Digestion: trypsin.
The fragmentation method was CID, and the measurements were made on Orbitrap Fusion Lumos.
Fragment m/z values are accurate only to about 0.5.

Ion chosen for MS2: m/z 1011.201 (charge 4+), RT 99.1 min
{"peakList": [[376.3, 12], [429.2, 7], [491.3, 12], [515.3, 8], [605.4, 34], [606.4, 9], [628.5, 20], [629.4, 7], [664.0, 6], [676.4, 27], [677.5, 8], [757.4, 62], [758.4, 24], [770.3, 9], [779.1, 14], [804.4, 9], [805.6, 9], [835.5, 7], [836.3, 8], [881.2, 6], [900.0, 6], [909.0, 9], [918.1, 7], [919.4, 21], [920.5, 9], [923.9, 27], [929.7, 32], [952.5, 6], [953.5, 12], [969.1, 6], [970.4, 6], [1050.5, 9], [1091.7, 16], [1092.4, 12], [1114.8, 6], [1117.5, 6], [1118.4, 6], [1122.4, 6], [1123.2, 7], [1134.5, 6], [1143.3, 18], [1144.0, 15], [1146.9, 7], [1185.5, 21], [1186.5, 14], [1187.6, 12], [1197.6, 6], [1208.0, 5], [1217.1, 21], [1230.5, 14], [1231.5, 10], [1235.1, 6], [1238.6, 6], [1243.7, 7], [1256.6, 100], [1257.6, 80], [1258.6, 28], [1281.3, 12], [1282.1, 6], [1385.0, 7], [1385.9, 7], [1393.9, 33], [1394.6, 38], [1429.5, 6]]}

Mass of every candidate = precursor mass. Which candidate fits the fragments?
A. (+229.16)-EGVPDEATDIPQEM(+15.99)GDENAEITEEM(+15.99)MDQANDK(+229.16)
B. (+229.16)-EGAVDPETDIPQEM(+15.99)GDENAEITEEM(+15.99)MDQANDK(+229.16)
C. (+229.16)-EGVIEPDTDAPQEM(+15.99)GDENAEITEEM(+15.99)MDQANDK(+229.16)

(C)
Looking at matched b and y ions, we get 18 for A, 17 for B and 23 for C.

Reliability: 0.90
Next best: (+229.16)-EGVIEPDTDAPQEM(+15.99)GDENAEITEEMM(+15.99)DQANDK(+229.16) (prob. 0.10)
Peak identities, taking the likeliest candidate: 376.3 y1, 491.3 y2, 515.3 b3, 605.4 y3, 606.4 y3 M+1, 628.5 b4, 629.4 b4 M+1, 664.0 y9^2, 676.4 y4, 677.5 y4 M+1, 757.4 b5, 758.4 b5 M+1, 779.1 y11^2, 804.4 y5, 835.5 y12^2, 900.0 y13^2, 919.4 y6, 920.5 y6 M+1, 1050.5 y7, 1114.8 y17^2, 1143.3 y18^2, 1185.5 b9, 1186.5 b9 M+1, 1197.6 y8, 1238.6 b10-H2O, 1243.7 b21^2, 1256.6 b10, 1257.6 b10 M+1, 1281.3 y20^2, 1393.9 y22^2